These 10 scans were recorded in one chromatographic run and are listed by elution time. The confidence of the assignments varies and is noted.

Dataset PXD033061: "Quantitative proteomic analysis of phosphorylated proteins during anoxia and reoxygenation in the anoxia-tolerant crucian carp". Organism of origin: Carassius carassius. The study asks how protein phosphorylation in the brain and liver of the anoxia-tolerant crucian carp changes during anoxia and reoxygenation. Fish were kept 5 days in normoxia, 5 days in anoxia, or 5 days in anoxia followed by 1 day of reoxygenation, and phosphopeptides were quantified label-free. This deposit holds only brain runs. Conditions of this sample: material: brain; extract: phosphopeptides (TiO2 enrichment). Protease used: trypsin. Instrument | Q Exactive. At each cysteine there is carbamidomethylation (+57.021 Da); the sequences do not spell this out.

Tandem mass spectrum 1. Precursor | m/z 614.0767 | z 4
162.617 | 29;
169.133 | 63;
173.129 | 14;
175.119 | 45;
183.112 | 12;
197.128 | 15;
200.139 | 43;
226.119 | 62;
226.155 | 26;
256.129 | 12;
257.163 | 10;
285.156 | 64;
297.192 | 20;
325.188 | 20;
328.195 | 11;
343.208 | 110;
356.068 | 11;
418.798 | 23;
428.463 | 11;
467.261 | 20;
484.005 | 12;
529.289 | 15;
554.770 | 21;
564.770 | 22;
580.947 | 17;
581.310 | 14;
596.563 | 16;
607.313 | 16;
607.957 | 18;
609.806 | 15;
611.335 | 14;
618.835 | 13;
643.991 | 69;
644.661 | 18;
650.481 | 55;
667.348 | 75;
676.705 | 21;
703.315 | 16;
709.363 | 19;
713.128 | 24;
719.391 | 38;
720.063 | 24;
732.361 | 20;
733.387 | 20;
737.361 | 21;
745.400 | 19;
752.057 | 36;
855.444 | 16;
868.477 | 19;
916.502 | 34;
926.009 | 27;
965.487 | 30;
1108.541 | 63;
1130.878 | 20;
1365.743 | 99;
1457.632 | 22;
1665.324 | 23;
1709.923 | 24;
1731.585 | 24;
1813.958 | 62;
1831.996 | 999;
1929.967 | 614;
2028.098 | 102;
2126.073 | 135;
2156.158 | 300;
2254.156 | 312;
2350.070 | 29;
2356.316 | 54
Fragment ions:
mz,ion
1831.996,y19-H3PO4
1929.967,y19
2254.156,y23
2156.158,y23-H3PO4
2126.073,y21
343.208,y3
2028.098,y21-H3PO4
1365.743,y14-H3PO4
643.991,y19^3
169.133,internal PV-CO
226.119,internal GAP
175.119,y1
200.139,b2
752.057,y23^3
916.502,y19-H3PO4^2
965.487,y19^2
226.155,internal PK
732.361,y14^2
467.261,internal PSGPK
325.188,internal GAPV
709.363,y21^3
197.128,internal PV
183.112,b2-NH3
328.195,b4
257.163,b3
Best candidate: AKGAPVPSGPKPFAARPTAAAS[Phospho]PAR (0.85); AKGAPVPSGPKPFAARPT[Phospho]AAASPAR (0.05)
The peaks do not settle the modification site.
Protein match: Adenylyl cyclase-associated protein (cap1, A0A6P6RG90) | Position in protein: 283-307

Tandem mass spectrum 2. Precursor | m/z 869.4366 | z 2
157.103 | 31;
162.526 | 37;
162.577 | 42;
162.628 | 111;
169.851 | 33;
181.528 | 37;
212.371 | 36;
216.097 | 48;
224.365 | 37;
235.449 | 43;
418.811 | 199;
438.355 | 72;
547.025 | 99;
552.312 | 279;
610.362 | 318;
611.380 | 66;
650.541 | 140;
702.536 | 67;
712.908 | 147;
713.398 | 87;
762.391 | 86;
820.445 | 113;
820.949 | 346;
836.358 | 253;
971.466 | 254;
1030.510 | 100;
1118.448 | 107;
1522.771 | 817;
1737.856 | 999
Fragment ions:
mz,ion
1522.771,y14
610.362,y6
552.312,internal PPTQK
971.466,y9
712.908,y14-H3PO4^2
820.445,parent-H3PO4^2
216.097,b2
Best candidate: TNPPTQKPPS[Phospho]PPLAGR (0.60)

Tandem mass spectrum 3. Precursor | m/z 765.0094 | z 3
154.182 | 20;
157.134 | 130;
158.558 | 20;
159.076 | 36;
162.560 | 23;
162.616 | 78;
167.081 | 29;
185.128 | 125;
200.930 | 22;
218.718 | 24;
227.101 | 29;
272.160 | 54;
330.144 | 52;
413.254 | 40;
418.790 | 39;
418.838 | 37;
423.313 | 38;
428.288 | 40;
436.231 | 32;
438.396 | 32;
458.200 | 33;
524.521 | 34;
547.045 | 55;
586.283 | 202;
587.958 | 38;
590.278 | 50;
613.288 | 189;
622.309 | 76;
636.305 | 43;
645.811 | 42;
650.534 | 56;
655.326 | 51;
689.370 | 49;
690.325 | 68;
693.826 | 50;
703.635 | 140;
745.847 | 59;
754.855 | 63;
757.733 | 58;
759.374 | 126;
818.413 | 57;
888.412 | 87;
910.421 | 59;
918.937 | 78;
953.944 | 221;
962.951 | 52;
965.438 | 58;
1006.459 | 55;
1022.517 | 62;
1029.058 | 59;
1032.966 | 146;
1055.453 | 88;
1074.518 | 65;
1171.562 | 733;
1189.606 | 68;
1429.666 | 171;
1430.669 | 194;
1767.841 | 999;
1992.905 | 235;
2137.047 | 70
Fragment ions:
mz,ion
1767.841,y14
1171.562,y9
953.944,b17-H3PO4^2
586.283,y9^2
703.635,y17^3
157.134,a2
759.374,y5
185.128,b2
888.412,y6
918.937,y15-H3PO4^2
622.309,y4
690.325,y11^2
1074.518,y8
745.847,y12-NH3^2
272.160,b3
645.811,y10-H2O^2
159.076,internal AS
436.231,y3
Best candidate: IASSS[Phospho]PYQAHPSVEHWFNR (0.95)

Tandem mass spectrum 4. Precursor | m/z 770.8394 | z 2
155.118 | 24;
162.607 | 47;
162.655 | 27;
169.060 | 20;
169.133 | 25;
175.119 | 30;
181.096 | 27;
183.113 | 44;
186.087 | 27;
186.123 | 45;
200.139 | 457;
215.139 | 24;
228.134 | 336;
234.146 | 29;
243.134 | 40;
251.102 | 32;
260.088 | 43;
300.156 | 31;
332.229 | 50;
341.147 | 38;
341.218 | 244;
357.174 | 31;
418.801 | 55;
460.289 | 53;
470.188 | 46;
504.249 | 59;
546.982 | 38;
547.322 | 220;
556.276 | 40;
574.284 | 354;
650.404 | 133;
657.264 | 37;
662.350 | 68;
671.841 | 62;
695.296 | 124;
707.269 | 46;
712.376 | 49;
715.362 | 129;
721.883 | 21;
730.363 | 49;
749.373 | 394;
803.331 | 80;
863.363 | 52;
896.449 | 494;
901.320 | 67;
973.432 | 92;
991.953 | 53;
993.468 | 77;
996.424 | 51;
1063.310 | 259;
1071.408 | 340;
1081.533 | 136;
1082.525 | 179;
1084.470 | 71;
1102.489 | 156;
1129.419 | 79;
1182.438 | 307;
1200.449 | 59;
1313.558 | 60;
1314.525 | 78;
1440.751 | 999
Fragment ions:
mz,ion
200.139,a2
574.284,y6
1071.408,y10
228.134,b2
1182.438,y11-H2O
341.218,b3
1102.489,y11-H3PO4
973.432,y10-H3PO4
803.331,y8-H3PO4
901.320,y8
1313.558,y12
1200.449,y11
556.276,y6-H2O
341.147,internal PGAD
657.264,y12^2
300.156,internal IEG
234.146,y2
Best candidate: NLIEGICS[Phospho]PGADSK (0.90)
Protein match: MAP7 domain-containing protein 2a isoform X1 (map7d2a, A0A6P6K2K6) | Position in protein: 957-970

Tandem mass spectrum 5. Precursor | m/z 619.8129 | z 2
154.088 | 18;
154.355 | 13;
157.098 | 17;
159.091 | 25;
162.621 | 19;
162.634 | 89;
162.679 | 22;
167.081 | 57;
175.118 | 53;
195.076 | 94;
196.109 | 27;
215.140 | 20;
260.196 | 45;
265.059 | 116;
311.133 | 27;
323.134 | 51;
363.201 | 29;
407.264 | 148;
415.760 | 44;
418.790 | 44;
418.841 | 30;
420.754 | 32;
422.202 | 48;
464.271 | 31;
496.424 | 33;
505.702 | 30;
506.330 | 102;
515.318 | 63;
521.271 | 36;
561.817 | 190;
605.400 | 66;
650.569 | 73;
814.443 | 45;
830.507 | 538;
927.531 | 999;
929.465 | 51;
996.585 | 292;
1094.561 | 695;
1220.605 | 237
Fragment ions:
mz,ion
1094.561,y9
830.507,y7
996.585,y9-H3PO4
407.264,y3
265.059,internal PS[Phospho]
506.330,y4
605.400,y5
260.196,y2
415.760,y7^2
311.133,b4-H3PO4
Best candidate: GSPS[Phospho]PQVVFLK (0.95)

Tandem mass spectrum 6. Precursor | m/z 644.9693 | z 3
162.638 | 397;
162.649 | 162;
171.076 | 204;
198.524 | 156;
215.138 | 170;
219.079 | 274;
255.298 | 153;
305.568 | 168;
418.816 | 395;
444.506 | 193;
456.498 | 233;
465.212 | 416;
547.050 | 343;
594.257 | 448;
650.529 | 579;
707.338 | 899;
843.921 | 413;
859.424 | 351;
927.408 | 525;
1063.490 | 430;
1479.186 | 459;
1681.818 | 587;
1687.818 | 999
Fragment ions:
mz,ion
707.338,y6
927.408,y8
594.257,y5
1063.490,b10
465.212,y4
843.921,y15^2
859.424,b8
219.079,a2
Best candidate: DMANRISAFGYLECSAK (0.90)

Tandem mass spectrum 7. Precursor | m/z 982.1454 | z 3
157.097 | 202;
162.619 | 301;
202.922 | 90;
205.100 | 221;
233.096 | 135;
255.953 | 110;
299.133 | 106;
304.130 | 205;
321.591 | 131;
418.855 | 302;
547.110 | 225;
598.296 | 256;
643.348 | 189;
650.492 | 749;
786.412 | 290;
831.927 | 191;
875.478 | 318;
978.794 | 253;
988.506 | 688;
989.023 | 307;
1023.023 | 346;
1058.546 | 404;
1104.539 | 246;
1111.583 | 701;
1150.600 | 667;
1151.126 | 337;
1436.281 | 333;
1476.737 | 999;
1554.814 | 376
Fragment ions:
mz,ion
1111.583,y10
988.506,y18^2
1150.600,y22-H3PO4^2
1058.546,y20-H3PO4^2
1023.023,y19-H3PO4^2
875.478,y16^2
598.296,y5
205.100,a2
304.130,b3
233.096,b2
Best candidate: TMATAALAAS[Phospho]PEPVSNLQGPFLVHGEQK (0.90)

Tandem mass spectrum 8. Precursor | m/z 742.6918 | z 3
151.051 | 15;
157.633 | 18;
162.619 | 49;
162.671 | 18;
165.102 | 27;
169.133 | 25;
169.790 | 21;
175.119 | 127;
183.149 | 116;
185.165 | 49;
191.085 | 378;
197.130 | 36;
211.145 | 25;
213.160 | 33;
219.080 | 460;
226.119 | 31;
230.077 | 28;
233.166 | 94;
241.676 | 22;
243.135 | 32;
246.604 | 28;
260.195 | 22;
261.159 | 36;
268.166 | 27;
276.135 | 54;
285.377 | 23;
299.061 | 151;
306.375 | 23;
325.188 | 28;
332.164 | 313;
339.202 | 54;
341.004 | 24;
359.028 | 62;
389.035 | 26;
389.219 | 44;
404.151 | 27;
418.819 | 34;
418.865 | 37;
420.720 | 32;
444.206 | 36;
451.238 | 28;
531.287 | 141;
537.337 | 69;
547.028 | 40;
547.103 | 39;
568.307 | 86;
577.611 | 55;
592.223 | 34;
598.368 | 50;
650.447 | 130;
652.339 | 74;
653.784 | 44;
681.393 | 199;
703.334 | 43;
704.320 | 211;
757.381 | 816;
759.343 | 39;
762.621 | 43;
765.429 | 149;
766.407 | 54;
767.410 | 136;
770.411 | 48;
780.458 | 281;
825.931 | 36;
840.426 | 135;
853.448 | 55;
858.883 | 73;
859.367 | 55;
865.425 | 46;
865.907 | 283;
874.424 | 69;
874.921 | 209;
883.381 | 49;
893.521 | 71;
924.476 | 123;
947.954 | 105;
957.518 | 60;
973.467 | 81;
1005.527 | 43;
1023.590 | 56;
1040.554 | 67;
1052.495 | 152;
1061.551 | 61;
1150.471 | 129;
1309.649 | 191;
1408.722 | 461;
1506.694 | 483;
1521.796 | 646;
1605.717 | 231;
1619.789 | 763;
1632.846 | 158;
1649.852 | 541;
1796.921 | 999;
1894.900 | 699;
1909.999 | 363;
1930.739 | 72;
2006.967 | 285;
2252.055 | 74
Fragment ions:
mz,ion
1796.921,y15-H3PO4
757.381,y6
1619.789,y13
1894.900,y15
1521.796,y13-H3PO4
1649.852,y14-H3PO4
1506.694,y12
1408.722,y12-H3PO4
219.080,b2
191.085,a2
1909.999,y16-H3PO4
332.164,b3
865.907,y14-NH3^2
704.320,y11^2
1309.649,y11-H3PO4
1052.495,y9-H3PO4
531.287,y4
840.426,y7-H3PO4
1150.471,y9
175.119,y1
947.954,y15^2
233.166,internal LF-CO
874.424,y14^2
276.135,internal FQ
185.165,internal LV-CO
865.425,y14-H2O^2
653.784,y10^2
389.219,internal LFQ
261.159,internal LF
213.160,internal LV
420.720,y7-H3PO4^2
243.135,internal EL
Best candidate: SMLFQLVTRPDT[Phospho]PELQDR (0.99)
Protein match: Syntaxin-12 (LOC113060037, A0A6P6LJ22) | Position in protein: 65-82

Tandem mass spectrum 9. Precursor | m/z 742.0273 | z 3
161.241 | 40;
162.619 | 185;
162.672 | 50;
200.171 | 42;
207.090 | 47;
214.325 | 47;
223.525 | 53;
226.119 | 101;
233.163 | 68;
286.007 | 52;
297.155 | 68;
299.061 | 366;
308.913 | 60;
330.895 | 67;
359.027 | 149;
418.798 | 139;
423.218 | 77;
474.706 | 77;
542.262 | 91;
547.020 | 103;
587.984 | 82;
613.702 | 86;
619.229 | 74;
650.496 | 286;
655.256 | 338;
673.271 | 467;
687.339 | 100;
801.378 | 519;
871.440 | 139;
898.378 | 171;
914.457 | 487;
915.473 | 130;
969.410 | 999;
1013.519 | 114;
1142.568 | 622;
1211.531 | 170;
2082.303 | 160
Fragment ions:
mz,ion
969.410,b8
1142.568,y9
801.378,y6
914.457,y7
673.271,b5
655.256,b5-H2O
898.378,b7
1211.531,b10
871.440,b8-H3PO4
1013.519,y8
226.119,internal PQ
687.339,y5
423.218,y3
297.155,internal PQA
Best candidate: RTS[Phospho]FTPQAIEVLNTYFEK (0.60); RT[Phospho]SFTPQAIEVLNTYFEK (0.30); RTSFT[Phospho]PQAIEVLNTYFEK (0.10)
The peaks do not settle the modification site.

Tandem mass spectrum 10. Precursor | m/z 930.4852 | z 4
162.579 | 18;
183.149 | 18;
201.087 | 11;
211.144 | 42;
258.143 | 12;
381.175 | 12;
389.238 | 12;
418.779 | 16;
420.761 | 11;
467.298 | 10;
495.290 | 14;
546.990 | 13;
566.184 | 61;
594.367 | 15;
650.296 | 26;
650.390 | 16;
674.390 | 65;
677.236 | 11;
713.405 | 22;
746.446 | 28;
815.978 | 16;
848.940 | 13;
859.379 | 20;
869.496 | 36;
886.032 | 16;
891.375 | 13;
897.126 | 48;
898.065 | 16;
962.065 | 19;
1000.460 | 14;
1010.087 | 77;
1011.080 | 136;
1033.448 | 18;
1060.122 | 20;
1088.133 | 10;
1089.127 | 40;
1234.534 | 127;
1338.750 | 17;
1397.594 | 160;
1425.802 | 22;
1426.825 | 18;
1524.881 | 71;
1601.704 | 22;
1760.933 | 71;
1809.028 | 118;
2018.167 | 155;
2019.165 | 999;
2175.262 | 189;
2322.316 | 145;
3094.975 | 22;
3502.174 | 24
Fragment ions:
mz,ion
2019.165,y18
2175.262,y20
1397.594,b12
2322.316,y21
1234.534,b11
1809.028,y16
1010.087,y18^2
1524.881,y13
1760.933,y31^2
566.184,b5
211.144,internal PL
869.496,y15^2
746.446,y6
713.405,y12^2
1601.704,b14
1425.802,y12
183.149,internal PL-CO
1033.448,b9
495.290,internal PLANV
389.238,y3
258.143,y2-H2O
381.175,b4-H3PO4
1088.133,y20^2
Best candidate: [Gln->pyro-Glu]-QSS[Phospho]LSKPLESNYFGVPLANVVSPERPIPLFIEK (0.40); [Gln->pyro-Glu]-QSSLS[Phospho]KPLESNYFGVPLANVVSPERPIPLFIEK (0.25); [Gln->pyro-Glu]-QS[Phospho]SLSKPLESNYFGVPLANVVSPERPIPLFIEK (0.25)
The peaks do not settle the modification site.
Protein match: Rho GTPase-activating protein 35 (arhgap35a, A0A6P6QZ83) | Position in protein: 1257-1289